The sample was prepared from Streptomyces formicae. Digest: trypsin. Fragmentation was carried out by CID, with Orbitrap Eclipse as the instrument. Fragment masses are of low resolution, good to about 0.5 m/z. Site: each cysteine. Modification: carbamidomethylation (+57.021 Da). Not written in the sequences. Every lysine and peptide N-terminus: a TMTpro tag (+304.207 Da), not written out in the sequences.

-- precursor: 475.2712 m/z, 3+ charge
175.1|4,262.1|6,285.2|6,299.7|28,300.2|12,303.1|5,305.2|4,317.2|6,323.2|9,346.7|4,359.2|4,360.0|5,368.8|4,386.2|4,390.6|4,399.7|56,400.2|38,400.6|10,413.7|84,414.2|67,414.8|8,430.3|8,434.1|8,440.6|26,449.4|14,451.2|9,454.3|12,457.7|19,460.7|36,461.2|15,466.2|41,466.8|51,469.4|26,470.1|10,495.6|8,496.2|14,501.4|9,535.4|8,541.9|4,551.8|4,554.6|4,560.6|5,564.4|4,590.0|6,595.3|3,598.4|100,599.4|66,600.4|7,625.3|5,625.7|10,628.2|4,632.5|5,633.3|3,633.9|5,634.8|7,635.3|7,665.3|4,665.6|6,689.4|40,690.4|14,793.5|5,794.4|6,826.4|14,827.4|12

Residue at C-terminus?
Arginine [R].

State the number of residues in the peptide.
A total of 11 residues.

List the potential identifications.
ETPGHPALAAR, confident

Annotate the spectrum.
175.1 = y1 | 299.7 = y6^2+ | 317.2 = y3 | 413.7 = b5^2+ | 430.3 = y4 | 434.1 = b1 | 469.4 = precursor-H2O^3+ | 496.2 = y10^2+ | 501.4 = y5 | 535.4 = b2 | 590.0 = b9^2+ | 598.4 = y6 | 625.7 = b10^2+ | 632.5 = b3 | 689.4 = b4 | 690.4 = b4 13C | 826.4 = b5

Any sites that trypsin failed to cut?
Zero missed sites.

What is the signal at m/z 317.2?
m/z 317.2, ion y3, the last 3 residues (AAR), charge 1+.

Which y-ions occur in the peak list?
y1, y3, y4, y5, y6 and y10.

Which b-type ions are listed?
b1, b2, b3, b4, b5, b9 and b10.